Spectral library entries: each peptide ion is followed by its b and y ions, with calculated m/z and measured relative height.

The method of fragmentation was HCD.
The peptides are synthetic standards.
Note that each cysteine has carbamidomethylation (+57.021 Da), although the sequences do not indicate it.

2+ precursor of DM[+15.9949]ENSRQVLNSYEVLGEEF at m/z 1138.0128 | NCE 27
[
* (166.086, 11) = y1
* (263.070, 7) = b2
* (295.129, 17) = y2
* (424.171, 6) = y3
* (481.193, 15) = y4
* (545.253, 4) = b9^2
* (594.277, 40) = y5
* (602.275, 7) = b10^2
* (645.791, 15) = b11^2
* (693.345, 21) = y6
* (727.322, 17) = b12^2
* (749.288, 6) = b6
* (791.844, 100) = b13^2
* (822.388, 7) = y7
* (841.378, 50) = b14^2
* (877.347, 11) = b7
* (897.920, 13) = b15^2
* (926.431, 13) = b16^2
* (976.415, 40) = b8
* (990.952, 7) = b17^2
* (1089.499, 48) = b9
* (1203.542, 29) = b10
* (1290.574, 12) = b11
* (1453.638, 9) = b12
* (1582.680, 6) = b13
* (1681.749, 5) = b14
]

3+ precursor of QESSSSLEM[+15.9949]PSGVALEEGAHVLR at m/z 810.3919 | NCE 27
[
* (175.119, 9) = y1
* (258.108, 21) = b2
* (288.203, 5) = y2
* (326.698, 5) = y6^2
* (345.140, 6) = b3
* (387.271, 5) = y3
* (455.741, 2) = y8^2
* (512.283, 7) = y9^2
* (524.330, 10) = y4
* (547.801, 11) = y10^2
* (595.367, 2) = y5
* (597.336, 2) = y11^2
* (625.846, 8) = y12^2
* (652.389, 18) = y6
* (669.362, 3) = y13^2
* (717.889, 100) = y14^2
* (719.321, 3) = b7
* (781.432, 20) = y7
* (791.406, 43) = y15^2
* (848.363, 6) = b8
* (855.928, 43) = y16^2
* (910.474, 29) = y8
* (912.470, 27) = y17^2
* (955.986, 26) = y18^2
* (995.399, 9) = b9
* (999.502, 17) = y19^2
* (1023.558, 24) = y9
* (1043.018, 11) = y20^2
* (1086.534, 30) = y21^2
* (1094.595, 38) = y10
* (1151.055, 2) = y22^2
* (1193.664, 5) = y11
* (1250.685, 9) = y12
* (1337.717, 3) = y13
* (1406.610, 2) = b14
* (1434.770, 21) = y14
]

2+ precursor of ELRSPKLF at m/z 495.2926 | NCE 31
[
* (166.086, 37) = y1
* (243.134, 4) = b2
* (279.170, 32) = y2
* (292.164, 5) = b5^2
* (356.211, 8) = b6^2
* (412.753, 85) = b7^2
* (430.771, 7) = y7^2
* (583.320, 13) = b5
* (711.415, 100) = b6
* (747.451, 4) = y6
* (824.499, 11) = b7
]

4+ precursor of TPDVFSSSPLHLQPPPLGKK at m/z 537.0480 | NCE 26
[
* (147.113, 5) = y1
* (199.108, 5) = b2
* (271.687, 1) = y5^2
* (314.135, 10) = b3
* (320.213, 4) = y6^2
* (332.229, 11) = y3
* (368.739, 34) = y7^2
* (413.203, 33) = b4
* (442.275, 20) = y12^3
* (445.313, 11) = y4
* (471.286, 6) = y13^3
* (529.307, 3) = y15^3
* (542.366, 66) = y5
* (557.840, 15) = y10^2
* (560.271, 22) = b5
* (578.330, 4) = y16^3
* (584.785, 5) = b11^2
* (639.419, 26) = y6
* (641.327, 7) = b12^2
* (647.304, 9) = b6
* (662.909, 100) = y12^2
* (682.046, 3) = y19^3
* (705.357, 76) = b13^2
* (706.425, 32) = y13^2
* (734.336, 6) = b7
* (736.472, 35) = y7
* (749.941, 38) = y14^2
* (753.883, 6) = b14^2
* (793.457, 24) = y15^2
* (821.368, 3) = b8
* (864.530, 3) = y8
* (866.991, 6) = y16^2
* (977.614, 3) = y9
]

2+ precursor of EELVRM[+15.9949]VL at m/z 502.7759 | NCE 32
[
* (132.102, 41) = y1
* (231.170, 9) = y2
* (259.092, 61) = b2
* (314.177, 3) = b5^2
* (372.177, 10) = b3
* (373.733, 5) = y6^2
* (378.206, 4) = y3
* (387.694, 4) = b6^2
* (534.307, 96) = y4
* (627.346, 9) = b5
* (633.375, 87) = y5
* (746.459, 100) = y6
* (774.381, 21) = b6
* (873.450, 14) = b7
* (875.502, 9) = y7
]

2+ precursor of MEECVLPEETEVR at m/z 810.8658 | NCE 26
[
* (175.119, 1) = y1
* (261.090, 10) = b2
* (274.187, 2) = y2
* (390.133, 9) = b3
* (430.211, 1) = y7^2
* (504.278, 3) = y4
* (550.164, 7) = b4
* (633.320, 3) = y5
* (649.232, 11) = b5
* (680.824, 1) = y11^2
* (762.316, 9) = b6
* (859.416, 100) = y7
* (972.500, 41) = y8
* (1071.568, 11) = y9
* (1231.599, 7) = y10
* (1360.641, 4) = y11
]

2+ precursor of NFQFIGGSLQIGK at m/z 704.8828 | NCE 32
[
* (147.113, 18) = y1
* (204.134, 24) = y2
* (262.119, 24) = b2
* (317.218, 27) = y3
* (390.177, 59) = b3
* (445.277, 12) = y4
* (537.246, 21) = b4
* (558.361, 6) = y5
* (645.393, 6) = y6
* (702.414, 16) = y7
* (759.436, 100) = y8
* (872.520, 50) = y9
* (1019.588, 44) = y10
* (1147.647, 12) = y11
]

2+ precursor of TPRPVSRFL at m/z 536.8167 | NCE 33
[
* (132.102, 12) = y1
* (199.108, 6) = b2
* (279.170, 12) = y2
* (355.209, 16) = b3
* (359.716, 4) = y6^2
* (397.735, 32) = b7^2
* (437.767, 14) = y7^2
* (471.269, 9) = b8^2
* (486.293, 28) = y8^2
* (522.303, 4) = y4
* (551.330, 6) = b5
* (621.372, 4) = y5
* (638.362, 3) = b6
* (718.425, 100) = y6
]

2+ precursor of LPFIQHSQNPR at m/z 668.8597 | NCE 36
[
* (175.119, 8) = y1
* (211.144, 36) = b2
* (272.172, 22) = y2
* (358.213, 50) = b3
* (369.686, 14) = y6^2
* (386.215, 10) = y3
* (433.715, 4) = y7^2
* (471.297, 6) = b4
* (490.257, 11) = y8^2
* (514.273, 12) = y4
* (563.791, 11) = y9^2
* (599.355, 1) = b5
* (601.305, 61) = y5
* (612.318, 40) = y10^2
* (738.364, 100) = y6
* (866.423, 97) = y7
* (979.507, 52) = y8
* (1126.575, 48) = y9
* (1223.628, 10) = y10
]